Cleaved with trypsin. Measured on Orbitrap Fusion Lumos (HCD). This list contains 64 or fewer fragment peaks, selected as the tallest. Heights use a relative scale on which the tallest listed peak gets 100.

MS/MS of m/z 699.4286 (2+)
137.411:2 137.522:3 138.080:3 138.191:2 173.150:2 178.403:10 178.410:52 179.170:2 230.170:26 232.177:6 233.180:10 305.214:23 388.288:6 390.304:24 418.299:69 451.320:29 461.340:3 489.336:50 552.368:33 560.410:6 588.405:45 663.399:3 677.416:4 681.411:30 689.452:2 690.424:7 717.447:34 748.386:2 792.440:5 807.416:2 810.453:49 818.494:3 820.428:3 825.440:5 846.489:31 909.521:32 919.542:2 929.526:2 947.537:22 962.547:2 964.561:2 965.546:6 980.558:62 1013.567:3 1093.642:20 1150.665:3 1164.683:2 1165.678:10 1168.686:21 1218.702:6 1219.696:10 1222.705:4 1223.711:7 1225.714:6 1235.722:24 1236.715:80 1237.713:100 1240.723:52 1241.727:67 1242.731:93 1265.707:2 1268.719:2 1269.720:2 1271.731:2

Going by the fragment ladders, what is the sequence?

In neutral form, the 2+ precursor at m/z 699.4286 has a mass of 1396.843 Da.

In the y series, reading runs from the C-terminus and begins at water plus a proton (19.018):
y1 451.320: +432.302 = K(+304.21)
y2 552.368: +101.048 = T
y3 681.411: +129.043 = E
y4 810.453: +129.042 = E
y5 909.521: +99.068 = V
y6 980.558: +71.037 = A
From the final y ion to the whole peptide (MH+): 417.29 = L/I with the terminal +304.21

b ions: N-terminus first, starting mass one proton (1.007):
b1 418.299: +417.292 = L/I with the terminal +304.21
b2 489.336: +71.037 = A
b3 588.405: +99.069 = V
b4 717.447: +129.042 = E
b5 846.489: +129.042 = E
b6 947.537: +101.048 = T
Remainder from the last b ion to MH+ minus water: 432.30 = K(+304.21)

The peptide [TMTpro]-LAVEETK[TMTpro] is the match, with a theoretical mass of 1396.842 Da. The masses do not tell L from I, so that choice is not read from the ladders.

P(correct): 0.99
Peak identities: y1 at 451.32 | y2 at 552.37 | y3 at 681.41 | y4 at 810.45 | y5 at 909.52 | y6 at 980.56 | b1 at 418.30 | b2 at 489.34 | b3 at 588.41 | b4 at 717.45 | b5 at 846.49 | b6 at 947.54 | y3-18 at 663.40 | y4-18 at 792.44 | y6-18 at 962.55 | b6-18 at 929.53 | a1 at 390.30 | a2 at 461.34 | a3 at 560.41 | a4 at 689.45 | a5 at 818.49 | a6 at 919.54 | prec-18^2 at 690.42 | cleaved tag at 305.21